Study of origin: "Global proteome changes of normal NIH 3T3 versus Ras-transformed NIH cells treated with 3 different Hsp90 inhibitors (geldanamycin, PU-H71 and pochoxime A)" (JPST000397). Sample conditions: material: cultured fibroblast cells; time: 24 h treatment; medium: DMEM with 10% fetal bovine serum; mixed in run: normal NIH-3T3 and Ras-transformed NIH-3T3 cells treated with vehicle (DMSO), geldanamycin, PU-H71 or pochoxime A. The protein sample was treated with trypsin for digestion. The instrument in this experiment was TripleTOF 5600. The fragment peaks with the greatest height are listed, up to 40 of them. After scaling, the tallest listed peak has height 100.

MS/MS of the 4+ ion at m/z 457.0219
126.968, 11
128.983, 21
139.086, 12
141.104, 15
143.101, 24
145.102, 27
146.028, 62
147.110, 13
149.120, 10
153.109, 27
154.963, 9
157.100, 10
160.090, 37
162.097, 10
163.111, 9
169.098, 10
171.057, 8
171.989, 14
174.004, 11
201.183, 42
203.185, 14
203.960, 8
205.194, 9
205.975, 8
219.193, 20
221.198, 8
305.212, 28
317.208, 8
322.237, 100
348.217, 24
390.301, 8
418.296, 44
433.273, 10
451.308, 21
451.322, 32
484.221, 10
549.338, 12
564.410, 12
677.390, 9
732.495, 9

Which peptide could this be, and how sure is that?
(+304.21)-IMQETSVPALK(+304.21) (99%)

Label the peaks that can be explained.
ion	m/z
y1	451.322
y2	564.410
y4	732.495
b1	418.296
b2	549.338
b3	677.390
a1	390.301
cleaved tag	305.212

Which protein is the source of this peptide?
FMR1-interacting protein NUFIP2 (Nufip2, Q5F2E7), residues 245 to 255.

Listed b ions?
b1, b2 and b3.

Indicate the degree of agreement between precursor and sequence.
The theoretical m/z is 457.0233, which gives an error of -3.0 ppm.